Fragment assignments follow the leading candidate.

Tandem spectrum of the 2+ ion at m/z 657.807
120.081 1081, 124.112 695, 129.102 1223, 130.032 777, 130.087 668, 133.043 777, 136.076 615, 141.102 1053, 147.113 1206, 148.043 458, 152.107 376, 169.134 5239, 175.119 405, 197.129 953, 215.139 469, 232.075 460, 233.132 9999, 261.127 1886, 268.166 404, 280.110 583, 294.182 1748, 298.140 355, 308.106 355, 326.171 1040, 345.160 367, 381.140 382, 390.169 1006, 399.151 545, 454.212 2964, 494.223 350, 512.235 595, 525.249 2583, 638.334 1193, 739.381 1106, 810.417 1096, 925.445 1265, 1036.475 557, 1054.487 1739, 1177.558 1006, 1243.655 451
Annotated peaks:
120.08 immonium F
129.10 y1-H2O
130.09 y1-NH3
133.04 immonium C(cam)
147.11 y1
197.13 b2-CH4SO
215.14 internal TL
232.08 internal AC(+57.02)
233.13 a2
261.13 b2
280.11 internal C(+57.02)F-CO
294.18 y2
308.11 internal C(+57.02)F
326.17 b3-CH4SO
345.16 internal LAC(+57.02)
390.17 b3
454.21 y3
512.24 b5-CH4SO
525.25 y4
638.33 y5
739.38 y6
810.42 y7
925.45 y8
1036.48 y9-H2O
1054.49 y9
Likeliest peptide: M(+15.99)IEDATLAC(+57.02)FK
Assignment confidence: fairly confident
Other candidates: M(+15.99)IEDATIAC(+57.02)FK - doubtful
I/L variants: identical fragment masses.
Calculated mass: 1313.5996 Da; Order taken from the database: M1-I2

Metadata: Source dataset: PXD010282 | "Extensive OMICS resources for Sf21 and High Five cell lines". The study's record names Spodoptera frugiperda and Trichoplusia ni. Conditions of this sample: strain: Sf21; material: cells; extract: tryptic peptides, high pH reversed-phase prefractionated; method: MaxQuant Andromeda peak list, HCD FTMS. The protease here was trypsin. Peaks come from MaxQuant's processed lists, in which most multiply charged fragments are given as 1+.